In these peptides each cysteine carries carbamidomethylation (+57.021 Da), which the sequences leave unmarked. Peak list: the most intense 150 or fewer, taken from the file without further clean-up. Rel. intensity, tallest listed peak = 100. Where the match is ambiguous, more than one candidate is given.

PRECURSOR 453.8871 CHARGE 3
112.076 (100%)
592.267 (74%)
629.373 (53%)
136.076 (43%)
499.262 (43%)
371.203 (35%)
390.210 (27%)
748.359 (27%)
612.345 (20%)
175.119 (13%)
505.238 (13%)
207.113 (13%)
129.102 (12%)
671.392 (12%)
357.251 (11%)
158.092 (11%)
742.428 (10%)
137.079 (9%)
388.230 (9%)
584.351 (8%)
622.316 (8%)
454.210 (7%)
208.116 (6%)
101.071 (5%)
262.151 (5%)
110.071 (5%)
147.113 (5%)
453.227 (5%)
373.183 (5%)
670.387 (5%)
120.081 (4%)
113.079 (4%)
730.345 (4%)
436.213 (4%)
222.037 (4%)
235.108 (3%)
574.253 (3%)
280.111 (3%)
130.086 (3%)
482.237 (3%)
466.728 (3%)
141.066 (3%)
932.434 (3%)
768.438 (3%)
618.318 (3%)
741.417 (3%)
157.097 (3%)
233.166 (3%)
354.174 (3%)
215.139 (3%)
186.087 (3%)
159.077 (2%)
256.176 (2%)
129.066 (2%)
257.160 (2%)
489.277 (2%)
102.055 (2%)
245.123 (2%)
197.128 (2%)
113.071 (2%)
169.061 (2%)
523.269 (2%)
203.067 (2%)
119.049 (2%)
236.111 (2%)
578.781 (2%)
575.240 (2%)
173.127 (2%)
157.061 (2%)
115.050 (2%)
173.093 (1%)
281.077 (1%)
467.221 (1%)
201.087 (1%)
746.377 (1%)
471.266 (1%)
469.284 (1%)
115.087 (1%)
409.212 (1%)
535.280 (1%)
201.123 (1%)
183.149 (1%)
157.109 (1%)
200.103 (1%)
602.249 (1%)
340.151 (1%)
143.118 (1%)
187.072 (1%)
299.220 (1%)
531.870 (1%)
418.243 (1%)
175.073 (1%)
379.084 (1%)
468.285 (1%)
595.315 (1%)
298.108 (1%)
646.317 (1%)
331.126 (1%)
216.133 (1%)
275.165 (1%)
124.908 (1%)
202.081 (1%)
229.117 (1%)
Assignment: NAELDAQEAKDR (0.90)
Molecular formula: C54H90N18O23
Calculated mass: 1358.6426 Da
Error: -2.3 ppm
Cleavages seen: 9 of 11
Neutral mass: 1358.639 Da
Assignments:
  175.119 y1
  158.092 a2
  101.071 imm(Q)
  466.728 y8++
  932.434 y8
  618.318 y5
  186.087 b2
  489.277 y4
  102.055 imm(E)
  169.061 b2-NH3
  523.269 y9++
  578.781 y10-H2O++
  746.377 y6
  471.266 y4-H2O
  409.212 y7++
  157.109 y1-H2O
  418.243 y3
  298.108 b3-NH3

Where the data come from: Proteolytic enzyme: trypsin. Recorded on Orbitrap Fusion. Fragments with a clear isotope pattern were recalculated as singly charged ions.